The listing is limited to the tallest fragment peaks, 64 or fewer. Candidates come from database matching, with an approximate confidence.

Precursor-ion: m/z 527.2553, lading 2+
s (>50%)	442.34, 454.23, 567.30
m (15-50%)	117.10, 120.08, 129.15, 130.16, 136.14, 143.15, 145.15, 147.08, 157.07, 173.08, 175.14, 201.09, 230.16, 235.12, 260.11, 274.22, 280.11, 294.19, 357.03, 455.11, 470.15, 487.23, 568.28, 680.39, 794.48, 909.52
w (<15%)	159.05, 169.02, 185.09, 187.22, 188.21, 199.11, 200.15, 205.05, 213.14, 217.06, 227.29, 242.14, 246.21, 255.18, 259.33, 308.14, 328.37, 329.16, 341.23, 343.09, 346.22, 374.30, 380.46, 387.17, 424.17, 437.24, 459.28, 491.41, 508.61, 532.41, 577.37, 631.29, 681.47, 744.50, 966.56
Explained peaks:
a2 117.10
immonium F 120.08
y1-H2O 129.15
b2 145.15
y1 147.08
b3-H2O 242.14
b3 260.11
y2 294.19
y3-NH3 437.24
y3 454.23
y3 M+1 455.11
b5 487.23
y4 567.30
y4 M+1 568.28
y5 680.39
y5 M+1 681.47
y6 794.48
y7 909.52
y8 966.56
Possible sequences: {"SGDNLIC[Carbamidomethyl]FK": "99%"}
Modified residues: carbamidomethylation on C7; Molecular formula: C45H72N12O15S; Calculated mass: 1052.4961 Da; Precursor mass error: -0.0 ppm; Bonds covered: 8 of 8; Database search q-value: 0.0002; Observed mass: 1052.496 Da

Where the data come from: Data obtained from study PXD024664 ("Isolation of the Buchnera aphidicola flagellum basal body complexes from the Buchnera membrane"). This sample is of Buchnera aphidicola str. APS (Acyrthosiphon pisum) origin. Tests a procedure to isolate flagellum basal body complexes from the membrane of the aphid endosymbiont Buchnera aphidicola. Samples were taken at five successive purification steps (lysate, pH 10, first spin, third spin, final pellet) and analysed by proteomics to follow the enrichment of flagellum-related proteins. Sample details: strain: APS (symbiont of Acyrthosiphon pisum); material: Buchnera cells isolated from pea aphids; host: Acyrthosiphon pisum line LSR1, 4th instar. Digestion was done with trypsin. The spectra were recorded on Orbitrap Fusion. Low-resolution MS/MS; allow 0.5 m/z on fragment masses.